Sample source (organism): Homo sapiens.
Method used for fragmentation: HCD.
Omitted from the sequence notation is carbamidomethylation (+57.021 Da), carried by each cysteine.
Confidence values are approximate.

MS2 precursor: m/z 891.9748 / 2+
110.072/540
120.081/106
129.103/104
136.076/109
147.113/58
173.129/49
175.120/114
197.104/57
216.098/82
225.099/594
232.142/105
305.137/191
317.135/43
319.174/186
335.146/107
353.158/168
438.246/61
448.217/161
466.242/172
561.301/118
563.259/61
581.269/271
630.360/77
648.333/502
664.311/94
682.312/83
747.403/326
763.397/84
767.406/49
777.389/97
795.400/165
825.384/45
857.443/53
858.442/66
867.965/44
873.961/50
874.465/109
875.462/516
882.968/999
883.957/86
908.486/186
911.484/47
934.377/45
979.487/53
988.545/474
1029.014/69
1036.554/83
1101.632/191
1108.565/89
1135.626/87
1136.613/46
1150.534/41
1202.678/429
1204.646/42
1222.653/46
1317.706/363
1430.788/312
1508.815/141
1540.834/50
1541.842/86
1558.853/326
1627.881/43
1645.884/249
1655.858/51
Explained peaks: y1 +R 175.120 | y2 +G 232.142 | y3 +S 319.174 | y4 +E 448.217 | y5 +I 561.301 | y6 +S 648.333 | y7 +V 747.403 | y8 +Q 875.462 | y9 +I 988.545 | y10 +L 1101.632 | y11 +T 1202.678 | y12 +D 1317.706 | y13 +L 1430.788 | y14 +Q 1558.853 | y15 +S 1645.884 | b2 +HS 225.099 | b3 +Q 353.158 | b4 +L 466.242 | b5 +D 581.269 | b6 +T 682.312 | b7 +L 795.400 | b8 +I 908.486 | b9 +Q 1036.554 | b11 +VS 1222.653 | y8-18 857.443 | y8-17 858.442 | y14-18 1540.834 | y15-18 1627.881 | b3-18 335.146 | b5-18 563.259 | b6-18 664.311 | b7-18 777.389 | b11-18 1204.646 | b14-18^2 767.406 | a2 197.104 | a4 438.246 | p-18^2 882.968 | internal SQ 216.098 | imm. H 110.072 | y14-18 13C 1541.842
Likeliest peptide: HSQLDTLIQVSIESGR
Confidence in the match: 99%
Mass error: +4.4 ppm | Explained intensity: 83% | Bonds covered: 15 of 15 | Order taken from the database: none